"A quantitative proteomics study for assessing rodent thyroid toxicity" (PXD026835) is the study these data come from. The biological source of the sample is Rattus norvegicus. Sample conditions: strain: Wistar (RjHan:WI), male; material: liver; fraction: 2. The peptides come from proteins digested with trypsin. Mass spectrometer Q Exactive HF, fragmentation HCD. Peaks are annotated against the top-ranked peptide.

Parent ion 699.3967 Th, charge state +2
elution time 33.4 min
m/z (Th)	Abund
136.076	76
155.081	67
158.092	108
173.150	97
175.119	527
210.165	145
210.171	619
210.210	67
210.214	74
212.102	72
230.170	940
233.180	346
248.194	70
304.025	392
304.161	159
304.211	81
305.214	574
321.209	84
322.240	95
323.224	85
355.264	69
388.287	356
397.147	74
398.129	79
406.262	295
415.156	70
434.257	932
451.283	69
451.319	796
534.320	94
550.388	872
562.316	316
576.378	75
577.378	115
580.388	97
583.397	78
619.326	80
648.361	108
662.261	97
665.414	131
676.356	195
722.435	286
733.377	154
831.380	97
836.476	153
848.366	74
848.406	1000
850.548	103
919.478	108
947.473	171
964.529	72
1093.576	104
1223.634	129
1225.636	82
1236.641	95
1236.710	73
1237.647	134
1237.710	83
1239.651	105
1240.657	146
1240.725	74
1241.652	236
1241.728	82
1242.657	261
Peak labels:
| m/z | ion |
|---|---|
| 451.319 | y_1 |
| 550.388 | y_2 |
| 665.414 | y_3 |
| 722.435 | y_4 |
| 836.476 | y_5 |
| 964.529 | y_6 |
| 434.257 | b_1 |
| 562.316 | b_2 |
| 676.356 | b_3 |
| 733.377 | b_4 |
| 848.406 | b_5 |
| 947.473 | b_6 |
| 831.380 | b_5-17 |
| 406.262 | a_1 |
| 534.320 | a_2 |
| 648.361 | a_3 |
| 919.478 | a_6 |
| 415.156 | int. QNGD |
| 305.214 | intact tag |
Possible peptides:
1. (+304.21)-EQNGDVK(+304.21) (99%)
Chemical formula: C47[13C]14H102N12[15N]4O20
Precursor error: -1.4 ppm
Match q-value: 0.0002
Order not fixed by the main ion series: none